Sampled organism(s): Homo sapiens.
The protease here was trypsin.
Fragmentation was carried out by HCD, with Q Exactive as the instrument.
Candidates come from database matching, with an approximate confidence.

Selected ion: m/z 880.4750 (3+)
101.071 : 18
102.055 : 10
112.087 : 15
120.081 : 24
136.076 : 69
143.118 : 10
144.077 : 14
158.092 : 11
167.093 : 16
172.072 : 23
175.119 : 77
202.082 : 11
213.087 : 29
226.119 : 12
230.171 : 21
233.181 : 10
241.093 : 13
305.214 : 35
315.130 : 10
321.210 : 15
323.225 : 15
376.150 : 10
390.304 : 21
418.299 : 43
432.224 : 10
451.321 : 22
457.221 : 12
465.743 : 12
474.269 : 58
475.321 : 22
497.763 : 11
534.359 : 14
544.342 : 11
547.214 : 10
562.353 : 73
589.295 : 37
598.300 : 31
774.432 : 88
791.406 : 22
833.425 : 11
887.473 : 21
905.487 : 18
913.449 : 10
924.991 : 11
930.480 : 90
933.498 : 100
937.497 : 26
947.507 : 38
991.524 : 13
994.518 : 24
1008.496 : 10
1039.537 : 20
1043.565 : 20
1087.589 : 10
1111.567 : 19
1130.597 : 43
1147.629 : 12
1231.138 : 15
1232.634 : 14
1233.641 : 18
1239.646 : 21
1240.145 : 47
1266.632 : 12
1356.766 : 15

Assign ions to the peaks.
175.12 is y1 +R; 474.27 is y4 +PTT; 947.51 is y8; 1147.63 is y10 +SL; 933.50 is y17^2; 1039.54 is y19^2 +PD; 1111.57 is y21^2 +GS; 418.30 is b1 +(tmtpro)-L; 475.32 is b2 +G; 562.35 is b3 +S; 774.43 is b5 +PD; 937.50 is b6 +Y; 994.52 is b7 +G; 1266.63 is b10 +NSA; 158.09 is y1-17; 833.43 is y7-17; 930.48 is y8-17; 465.74 is y8-17^2; 1043.57 is y9-17; 1130.60 is y10-17; 1356.77 is y12-17; 924.99 is y17-17^2; 544.34 is b3-18; 390.30 is a1; 534.36 is a3; 144.08 is internal GN-28; 172.07 is internal GN; 202.08 is internal NS; 213.09 is internal PD; 376.15 is internal PDY; 547.21 is internal PDYGN; 112.09 is imm R-17; 136.08 is imm Y; 305.21 is intact tag

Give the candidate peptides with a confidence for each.
(tmtpro)-LGSPDYGNSALLSLPGYRPTTR
Conf.: 0.99
Other candidates: none in contention

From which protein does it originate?
Nuclear mitotic apparatus protein 1 (NUMA1, Q14980), residues 1860 to 1881.

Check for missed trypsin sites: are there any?
There are none.

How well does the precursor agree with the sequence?
Calculated m/z 880.4753 implies an error of -0.3 ppm.

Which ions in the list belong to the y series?
y1, y4, y8, y10, y17, y19 and y21.